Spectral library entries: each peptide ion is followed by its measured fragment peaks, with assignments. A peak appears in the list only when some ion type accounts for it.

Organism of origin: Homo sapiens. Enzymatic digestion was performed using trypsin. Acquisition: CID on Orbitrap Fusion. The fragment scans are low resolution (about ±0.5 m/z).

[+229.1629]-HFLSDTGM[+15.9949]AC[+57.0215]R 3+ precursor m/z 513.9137
{175.2, 2%} (y1),{257.7, 5%} (b2++)
{314.4, 21%} (b3++),{335.1, 4%} (y2)
{356.4, 11%} (y6++),{357.9, 14%} (b4++)
{367.2, 15%} (b1),{368.2, 4%} (b1 M+1)
{406.2, 14%} (y3),{407.1, 5%} (y3 M+1)
{415.4, 40%} (b5++),{448.4, 8%} (y8-H2O++)
{457.2, 32%} (y8++),{465.8, 22%} (b6++)
{485.4, 9%} (b7-H2O++),{486.3, 11%} (a2)
{494.4, 10%} (b7++),{496.4, 3%} (b2-H2O)
{508.3, 100%} (precursor-H2O+++),{567.7, 6%} (b8++)
{603.4, 6%} (b9++),{610.2, 24%} (y5)
{627.3, 11%} (b3),{628.4, 6%} (b3 M+1)
{683.5, 5%} (b10++),{711.3, 12%} (y6)
{712.4, 6%} (y6 M+1),{829.4, 4%} (b5)
{830.4, 3%} (b5 M+1),{895.3, 3%} (y8-H2O)
{896.3, 2%} (y8-H2O M+1),{913.3, 15%} (y8)
{914.4, 9%} (y8 M+1)
Certainty: confident